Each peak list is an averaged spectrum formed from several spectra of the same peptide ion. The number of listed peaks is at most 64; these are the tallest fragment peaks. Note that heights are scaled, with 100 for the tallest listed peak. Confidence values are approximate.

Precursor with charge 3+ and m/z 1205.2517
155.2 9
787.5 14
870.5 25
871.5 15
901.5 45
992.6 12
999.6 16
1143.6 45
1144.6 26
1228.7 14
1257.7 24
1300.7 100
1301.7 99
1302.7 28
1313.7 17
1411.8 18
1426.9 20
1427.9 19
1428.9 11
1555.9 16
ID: RGQSSGNVDIELGLQGDLTSSAQPGFEGFYEQVK
How sure: 90%
Close rivals: -
Modifications: none
Calculated monoisotopic mass: 3612.7332 Da
Matched intensity: 80%
Residues the ladder does not order: R1-D9, I10-E11, L12-G13, Q15-Q23, P24-F26, G28-K34
Peak assignments: y7 = 870.5, y7 M+1 = 871.5, b9 = 901.5, y8 = 999.6, b11 = 1143.6, b11 M+1 = 1144.6, a12 = 1228.7, y11 = 1300.7, y11 M+1 = 1301.7, b13 = 1313.7, y12-17 = 1411.8, b14 = 1426.9, b14 M+1 = 1427.9

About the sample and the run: Source species: Zea mays. Fragmentation | HCD. Low-resolution MS/MS; allow 0.5 m/z on fragment masses.